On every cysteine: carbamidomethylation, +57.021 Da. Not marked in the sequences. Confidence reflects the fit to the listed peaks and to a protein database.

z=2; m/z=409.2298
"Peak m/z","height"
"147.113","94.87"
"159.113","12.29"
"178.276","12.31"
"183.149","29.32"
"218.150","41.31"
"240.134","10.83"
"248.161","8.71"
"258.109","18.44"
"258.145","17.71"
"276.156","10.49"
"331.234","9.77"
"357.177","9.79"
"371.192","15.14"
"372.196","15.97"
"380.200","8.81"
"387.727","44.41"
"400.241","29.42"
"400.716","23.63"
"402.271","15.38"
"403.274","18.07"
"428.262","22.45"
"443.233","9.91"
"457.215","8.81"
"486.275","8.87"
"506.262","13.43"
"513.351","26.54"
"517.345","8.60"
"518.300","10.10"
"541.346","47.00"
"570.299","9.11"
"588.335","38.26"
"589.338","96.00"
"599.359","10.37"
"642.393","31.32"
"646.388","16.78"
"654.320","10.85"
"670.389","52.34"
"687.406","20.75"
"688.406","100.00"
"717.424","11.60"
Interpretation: [+43.0058]-GAERLTK, fairly high
Modifications: carbamylation on the N-terminus
Theoretical neutral mass: 816.4454 Da
Error: -0.4 ppm
Bonds covered: 6 of 6
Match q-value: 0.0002
Observed mass: 816.445 Da
Ion assignments:
y1: 147.11
y2: 248.16
y4: 517.35
y5: 646.39
y6: 717.42
b4: 457.22
b5: 570.30
b6-17: 654.32
precursor-17^2: 400.72

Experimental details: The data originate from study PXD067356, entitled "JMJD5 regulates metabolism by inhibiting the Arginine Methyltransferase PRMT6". The study's record names Homo sapiens and Mus musculus. Sample details: genotype: JMJD5 wild type. Proteolysis: trypsin. Fragment spectra were generated by HCD and measured on Orbitrap Fusion Lumos.